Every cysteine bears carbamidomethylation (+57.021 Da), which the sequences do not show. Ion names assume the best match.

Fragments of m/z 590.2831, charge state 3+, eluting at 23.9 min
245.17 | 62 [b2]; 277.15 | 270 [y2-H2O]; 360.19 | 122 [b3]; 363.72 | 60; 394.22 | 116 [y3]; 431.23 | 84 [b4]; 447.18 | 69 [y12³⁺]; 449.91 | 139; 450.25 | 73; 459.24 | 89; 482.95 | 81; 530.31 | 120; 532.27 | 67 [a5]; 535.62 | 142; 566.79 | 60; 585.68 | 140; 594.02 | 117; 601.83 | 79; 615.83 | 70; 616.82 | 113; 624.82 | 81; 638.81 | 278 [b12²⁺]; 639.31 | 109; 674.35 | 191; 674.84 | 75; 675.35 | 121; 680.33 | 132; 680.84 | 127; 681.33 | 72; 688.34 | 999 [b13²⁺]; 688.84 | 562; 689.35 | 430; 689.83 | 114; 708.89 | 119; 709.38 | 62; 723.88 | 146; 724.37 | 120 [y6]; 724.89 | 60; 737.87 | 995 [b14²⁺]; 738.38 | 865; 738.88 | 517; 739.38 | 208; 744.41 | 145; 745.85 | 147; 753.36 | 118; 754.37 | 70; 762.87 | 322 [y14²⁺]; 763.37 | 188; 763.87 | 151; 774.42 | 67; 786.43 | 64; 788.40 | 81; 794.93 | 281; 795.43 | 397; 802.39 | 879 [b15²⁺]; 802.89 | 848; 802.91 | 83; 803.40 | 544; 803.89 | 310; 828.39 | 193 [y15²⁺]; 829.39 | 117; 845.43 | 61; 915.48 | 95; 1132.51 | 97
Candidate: LMDAEGKSRGCAVVEF
Assignment confidence: almost certain
Runners-up: -
PTMs: only the fixed ones
Theoretical neutral mass: 1767.8284 Da
Error: -0.5 ppm
Bond coverage: 9 of 15
Protein match: Heterogeneous nuclear ribonucleoprotein M (HNRNPM, P52272)

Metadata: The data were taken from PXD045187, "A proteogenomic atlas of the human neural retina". Sample origin: Homo sapiens. Proteogenomic atlas of the healthy human neural retina, combining long-read RNA sequencing, whole-genome sequencing and shotgun proteomics to find novel transcript and protein isoforms. Neural retina from three donors without visual impairment was digested with several proteases to maximise coverage and searched against a custom database of predicted novel open reading frames. Recorded for this sample: material: neural retina; clinical group: healthy (no visual impairment). Peptides were produced with chymotrypsin as the protease. For these measurements the instrument was timsTOF Pro 2. Fragment masses are of low resolution, good to about 0.5 m/z.